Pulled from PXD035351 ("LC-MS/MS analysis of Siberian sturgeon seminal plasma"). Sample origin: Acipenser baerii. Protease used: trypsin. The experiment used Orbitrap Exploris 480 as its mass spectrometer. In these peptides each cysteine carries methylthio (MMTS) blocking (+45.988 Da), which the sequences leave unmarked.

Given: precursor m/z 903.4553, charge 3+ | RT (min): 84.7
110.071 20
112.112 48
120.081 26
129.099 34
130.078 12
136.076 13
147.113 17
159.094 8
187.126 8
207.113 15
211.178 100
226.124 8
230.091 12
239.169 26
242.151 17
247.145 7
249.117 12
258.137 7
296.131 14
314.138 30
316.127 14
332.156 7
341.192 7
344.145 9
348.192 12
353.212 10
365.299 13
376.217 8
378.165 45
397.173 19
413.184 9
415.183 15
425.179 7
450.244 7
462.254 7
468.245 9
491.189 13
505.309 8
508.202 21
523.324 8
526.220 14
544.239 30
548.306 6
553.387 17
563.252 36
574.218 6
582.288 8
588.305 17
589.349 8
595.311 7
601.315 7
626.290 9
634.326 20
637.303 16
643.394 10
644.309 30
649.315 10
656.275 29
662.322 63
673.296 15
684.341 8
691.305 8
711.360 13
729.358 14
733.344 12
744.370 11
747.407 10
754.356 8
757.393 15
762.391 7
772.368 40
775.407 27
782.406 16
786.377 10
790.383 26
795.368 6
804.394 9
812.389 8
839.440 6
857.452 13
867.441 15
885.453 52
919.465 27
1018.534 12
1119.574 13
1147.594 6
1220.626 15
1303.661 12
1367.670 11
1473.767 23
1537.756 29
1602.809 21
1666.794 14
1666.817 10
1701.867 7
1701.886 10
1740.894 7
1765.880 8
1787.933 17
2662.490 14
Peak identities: immonium H 110.07; immonium F 120.08; immonium Y 136.08; y1 147.11; a2 211.18; y3 376.22; b4 468.25; internal NDNF 491.19; y5 548.31; b5 582.29; y12^2 684.34; y6 711.36; b6 729.36; y7 782.41; b7-H2O 812.39; y8 919.47; y9 1018.53; y10 1119.57; y11 1220.63; y12-CH4SO 1303.66; y12 1367.67; y14-CH4SO 1473.77; y14 1537.76; y15-CH4SO 1602.81; y15 1666.82; y16-CH4SO 1701.89; y16 1765.88
Matches:
1. (+26)-VINDNFTIVEGLM(ox)TTVHAYTATQK (0.90)
Mods: an acetaldehyde adduct on the N-terminus and oxidation on M13 | Monoisotopic mass: 2707.3527 Da | Precursor mass error: -3.2 ppm | Share of listed intensity explained: 29% | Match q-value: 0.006 | Measured neutral mass: 2707.344 Da | Residues the ladder does not order: V1-D4, T7-I8, G11-L12, T20-A21, T22-Q23